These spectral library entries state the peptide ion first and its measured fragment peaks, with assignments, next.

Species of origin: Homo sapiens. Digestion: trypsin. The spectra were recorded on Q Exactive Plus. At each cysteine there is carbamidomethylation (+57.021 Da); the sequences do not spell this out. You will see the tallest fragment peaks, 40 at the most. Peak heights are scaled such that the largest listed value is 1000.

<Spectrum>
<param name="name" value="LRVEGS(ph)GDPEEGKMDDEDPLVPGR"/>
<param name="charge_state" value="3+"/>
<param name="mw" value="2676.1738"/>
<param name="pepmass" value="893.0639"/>
<mass>129.102 175.119 272.171 329.192 470.144 498.304 578.812 624.348 628.299 638.397 676.367 676.830 724.857 725.351 734.344 749.430 753.427 791.867 795.474 796.387 847.397 849.372 860.738 882.471 969.423 971.409 981.565 997.495 1022.490 1040.465 1112.520 1118.634 1126.014 1142.109 1146.418 1151.528 1208.547 1216.608 1243.562 1455.627</mass>
<RelativeIntensity>234 103 209 840 135 93 84 82 95 1000 102 80 95 171 89 194 80 99 434 858 87 100 387 114 146 344 126 124 141 94 216 264 184 148 144 139 82 208 238 82</RelativeIntensity>
<ann>"" "y1" "" "y3" "" "b4" "" "b6-H3PO4" "" "y6" "" "" "" "" "b14-H3PO4(2+)" "" "y7" "b15-H3PO4(2+)" "" "b8-H3PO4" "" "b16-H3PO4(2+)" "" "y8" "y18-H2O(2+)" "b18-H3PO4(2+)" "" "y9" "b10-H3PO4" "" "y10" "" "b21-H3PO4(2+)" "" "" "b11-H3PO4" "b12-H3PO4" "" "y11" ""</ann>
</Spectrum>
Chance of being right: 99%